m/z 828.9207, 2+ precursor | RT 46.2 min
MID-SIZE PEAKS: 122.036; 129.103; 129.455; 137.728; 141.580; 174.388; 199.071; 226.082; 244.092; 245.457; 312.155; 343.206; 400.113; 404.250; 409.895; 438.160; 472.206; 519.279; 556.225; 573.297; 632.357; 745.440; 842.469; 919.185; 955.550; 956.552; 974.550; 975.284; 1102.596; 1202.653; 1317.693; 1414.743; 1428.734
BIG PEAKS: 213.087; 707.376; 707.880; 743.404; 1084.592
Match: ENPDVEDILLDKEK - probable
Precursor mass error: +0.9 ppm | Cleavages seen: 6 of 13 | Protein match: Membrane protein, DUF975 family (CD630_05460, Q188Z3) | Residues whose order the peaks leave open: E1-N2, P3-V5, E6-I8, K12-K14
Interpreted peaks:
707.880 → y12^2+i
707.376 → y12^2
1084.592 → y9-H2O
244.092 → b2
404.250 → y3
745.440 → y6
1102.596 → y9
632.357 → y5
226.082 → b2-H2O
519.279 → y4
129.103 → y1-H2O
956.552 → y8-H2O+i
955.550 → y8-H2O
438.160 → b4-H2O
556.225 → internal PDVED
312.155 → internal PDV

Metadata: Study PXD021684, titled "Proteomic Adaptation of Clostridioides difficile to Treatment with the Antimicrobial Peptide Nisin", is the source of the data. The sample was prepared from Clostridioides difficile 630. The study follows the proteome of Clostridioides difficile 630Δerm adapting to a sublethal dose of the antimicrobial peptide nisin. Cultures in three biological replicates were sampled before treatment and 90 and 180 min after nisin addition. Cytosolic and membrane-enriched fractions were analysed separately by gel-based LC-MS/MS. Conditions of this sample: strain: 630Δerm; genotype: wild type; material: cells; medium: brain heart infusion; treatment: none (control, before nisin); time: 0 min; extract: membrane fraction; method: Q Exactive, top10 DDA. Protease for the digest: trypsin. Fragmentation: HCD.